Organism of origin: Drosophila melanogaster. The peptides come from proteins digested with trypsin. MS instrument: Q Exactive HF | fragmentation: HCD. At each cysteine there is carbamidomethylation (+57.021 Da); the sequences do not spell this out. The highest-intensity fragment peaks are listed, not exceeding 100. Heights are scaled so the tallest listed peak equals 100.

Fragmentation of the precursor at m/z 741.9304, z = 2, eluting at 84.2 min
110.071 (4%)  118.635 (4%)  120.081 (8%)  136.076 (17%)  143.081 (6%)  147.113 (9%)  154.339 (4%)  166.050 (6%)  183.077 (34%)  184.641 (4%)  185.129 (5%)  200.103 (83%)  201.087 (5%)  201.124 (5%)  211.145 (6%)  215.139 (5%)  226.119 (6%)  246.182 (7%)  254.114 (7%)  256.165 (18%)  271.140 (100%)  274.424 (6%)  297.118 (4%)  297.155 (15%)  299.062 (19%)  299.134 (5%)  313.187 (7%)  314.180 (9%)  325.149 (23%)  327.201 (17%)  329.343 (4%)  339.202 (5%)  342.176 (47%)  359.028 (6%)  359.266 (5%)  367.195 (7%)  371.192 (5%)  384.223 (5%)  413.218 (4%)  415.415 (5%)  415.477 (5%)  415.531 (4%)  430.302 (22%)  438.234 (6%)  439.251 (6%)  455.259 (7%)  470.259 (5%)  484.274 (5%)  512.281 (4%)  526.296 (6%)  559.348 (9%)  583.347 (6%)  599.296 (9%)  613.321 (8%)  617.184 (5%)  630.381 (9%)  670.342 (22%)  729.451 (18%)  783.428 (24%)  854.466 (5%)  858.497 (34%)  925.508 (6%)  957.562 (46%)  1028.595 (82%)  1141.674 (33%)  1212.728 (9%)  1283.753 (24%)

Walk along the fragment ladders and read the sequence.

Precursor m/z 741.9304, charge 2+, neutral mass 1481.846 Da.

y ladder (C-terminus first), start = water + proton (19.018):
y1 147.113: +128.095 = K
y2 246.182: +99.069 = V
y3 359.266: +113.084 = L/I
y4 430.302: +71.036 = A
y5 559.348: +129.046 = E
y6 630.381: +71.033 = A
y7 729.451: +99.070 = V
y8 858.497: +129.046 = E
y9 957.562: +99.065 = V
y10 1028.595: +71.033 = A
y11 1141.674: +113.079 = L/I
y12 1212.728: +71.054 = A
y13 1283.753: +71.025 = A
Last y ion to MH+: 199.10 = a mass that would fit A + Q

With a proton (1.007) as the starting point, the b ladder from the N-terminus reads:
b2 200.103: +199.096 = a mass that would fit A + Q
b3 271.140: +71.037 = A
b4 342.176: +71.036 = A
b5 455.259: +113.083 = L/I
b6 526.296: +71.037 = A

What the steps support is <199.096>AALAVEVAEALVK; they leave the rest open. Read L as L or I.

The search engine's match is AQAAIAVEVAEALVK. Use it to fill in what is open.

199.096 = AQ (calculated 199.096)
Whole peptide: calculated 1481.845 Da, measured 1481.846.

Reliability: 0.99
Annotation:
143.081,int AA
147.113,y1
183.077,b2-NH3
185.129,int AI
200.103,b2
201.087,int AE
246.182,y2
254.114,b3-NH3
256.165,int AAI
271.140,b3
314.180,a4
325.149,b4-NH3
327.201,int AAIA
342.176,b4
359.266,y3
371.192,int VAEA
384.223,int QAAI
430.302,y4
438.234,b5-NH3
455.259,b5
526.296,b6
559.348,y5
630.381,y6
729.451,y7
858.497,y8
957.562,y9
1028.595,y10
1141.674,y11
1212.728,y12
1283.753,y13